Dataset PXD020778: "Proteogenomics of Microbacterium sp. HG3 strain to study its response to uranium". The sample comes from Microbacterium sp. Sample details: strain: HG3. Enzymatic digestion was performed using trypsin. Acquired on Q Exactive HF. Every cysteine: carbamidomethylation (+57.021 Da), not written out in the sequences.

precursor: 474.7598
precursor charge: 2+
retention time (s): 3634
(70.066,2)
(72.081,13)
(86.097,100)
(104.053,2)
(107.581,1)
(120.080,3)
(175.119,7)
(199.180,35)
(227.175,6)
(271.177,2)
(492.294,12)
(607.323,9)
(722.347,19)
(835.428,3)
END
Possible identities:
1. LLDDGFIR (99%)
Mods: none
Monoisotopic mass: 947.5076 Da
Error: -2.7 ppm
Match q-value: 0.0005
Precursor neutral mass: 947.505 Da
Peak annotations: 86.097: imm(L/I), 199.180: a2, 722.347: y6, 492.294: y4, 607.323: y5, 175.119: y1, 227.175: b2, 835.428: y7, 120.080: imm(F), 271.177: y2-NH3